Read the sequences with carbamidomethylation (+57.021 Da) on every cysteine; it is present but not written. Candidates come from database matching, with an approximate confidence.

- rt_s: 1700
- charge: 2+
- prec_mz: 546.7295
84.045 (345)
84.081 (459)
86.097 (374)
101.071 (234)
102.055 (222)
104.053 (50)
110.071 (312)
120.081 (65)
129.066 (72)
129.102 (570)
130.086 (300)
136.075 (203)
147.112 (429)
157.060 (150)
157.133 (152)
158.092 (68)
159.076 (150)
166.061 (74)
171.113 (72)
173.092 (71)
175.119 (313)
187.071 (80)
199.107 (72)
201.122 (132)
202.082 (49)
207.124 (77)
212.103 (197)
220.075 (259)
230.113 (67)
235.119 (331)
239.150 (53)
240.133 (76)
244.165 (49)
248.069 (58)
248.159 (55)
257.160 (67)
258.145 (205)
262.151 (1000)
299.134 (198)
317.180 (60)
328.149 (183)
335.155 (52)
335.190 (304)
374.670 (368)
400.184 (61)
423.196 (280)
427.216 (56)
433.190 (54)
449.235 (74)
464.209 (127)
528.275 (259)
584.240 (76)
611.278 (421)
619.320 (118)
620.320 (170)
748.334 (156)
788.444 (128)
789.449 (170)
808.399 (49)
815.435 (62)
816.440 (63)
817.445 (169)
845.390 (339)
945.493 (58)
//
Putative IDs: {"CSPHFSDSR": "secure, 99%"}
Theoretical neutral mass: 1091.4454 Da; Precursor error: -0.9 ppm; Matched intensity: 33%; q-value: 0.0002; Protein: Protein ecdysoneless homolog (Ecd, Q9CS74); Position in protein: 315-323; Organism: Mus musculus; Observed mass: 1091.444 Da
Identified fragments:
110.071  imm H
120.081  imm F
158.092  y1-NH3
175.119  y1
220.075  a2
248.069  b2
262.151  y2
374.670  y6^2
423.196  y7^2
464.209  y4
611.278  y5
748.334  y6
845.390  y7

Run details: The material is from Mus musculus. Sample details: strain: Pkd1 flox/flox; Pax8rtTA; TetOCre; material: primary kidney cell culture; extract: anti-Anks3 immunoprecipitate, 75 kDa gel band. Proteolysis was carried out with trypsin. MS/MS acquired on Q Exactive Plus.